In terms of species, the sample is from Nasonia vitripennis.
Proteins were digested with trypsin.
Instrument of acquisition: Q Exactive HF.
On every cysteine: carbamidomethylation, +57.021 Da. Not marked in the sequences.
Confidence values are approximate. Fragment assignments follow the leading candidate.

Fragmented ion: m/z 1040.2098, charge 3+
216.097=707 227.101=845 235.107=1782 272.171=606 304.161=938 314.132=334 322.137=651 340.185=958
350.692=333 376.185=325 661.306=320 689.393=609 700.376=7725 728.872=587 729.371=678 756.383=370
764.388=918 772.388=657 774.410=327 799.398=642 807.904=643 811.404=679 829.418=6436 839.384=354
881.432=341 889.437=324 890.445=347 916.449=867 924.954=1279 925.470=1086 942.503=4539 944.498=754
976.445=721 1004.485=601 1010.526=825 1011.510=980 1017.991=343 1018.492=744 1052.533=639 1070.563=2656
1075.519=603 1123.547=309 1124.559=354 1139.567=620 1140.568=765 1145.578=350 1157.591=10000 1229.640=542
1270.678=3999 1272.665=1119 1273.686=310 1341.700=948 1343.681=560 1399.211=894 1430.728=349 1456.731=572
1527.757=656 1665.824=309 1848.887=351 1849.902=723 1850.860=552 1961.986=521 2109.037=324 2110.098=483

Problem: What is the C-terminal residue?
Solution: Arginine, symbol R.

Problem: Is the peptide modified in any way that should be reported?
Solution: Nope.

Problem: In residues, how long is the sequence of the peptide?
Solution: 27 residues.

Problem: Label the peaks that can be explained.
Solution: 304.16 -> y2+, 700.38 -> y5+, 350.69 -> y5++, 829.42 -> y6+, 942.50 -> y7+, 1070.56 -> y8+, 1157.59 -> y9+, 1270.68 -> y10+, 1341.70 -> y11+, 2109.04 -> y18+, 1123.55 -> y19++, 1229.64 -> y21++, 1399.21 -> y24++, 235.11 -> b2+, 322.14 -> b3+, 661.31 -> b6+, 774.41 -> b7+, 1010.53 -> b9+, 889.44 -> b16++, 1848.89 -> b17+, 924.95 -> b17++, 1961.99 -> b18+, 1145.58 -> b21++, 811.40 -> y6-H2O+, 925.47 -> y7-NH3+, 1052.53 -> y8-H2O+, 1139.57 -> y9-H2O+, 1140.57 -> y9-NH3+, 756.38 -> b7-H2O+, 916.45 -> b17-NH3++, 216.10 -> internal SQ, 227.10 -> internal PE, 314.13 -> internal SPE, 340.19 -> internal PEL, 689.39 -> internal PELIVH, 1849.90 -> b17+ 13C

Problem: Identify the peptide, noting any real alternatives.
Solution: SFSPELIVHPVLDDNNALSQIEPWLER (probable, 90%)

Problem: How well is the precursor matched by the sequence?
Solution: Taking 1040.1996 as the calculated m/z, the error equals +9.8 ppm.

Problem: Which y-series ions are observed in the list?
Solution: y2, y5, y6, y7, y8, y9, y10, y11, y18, y19, y21 and y24.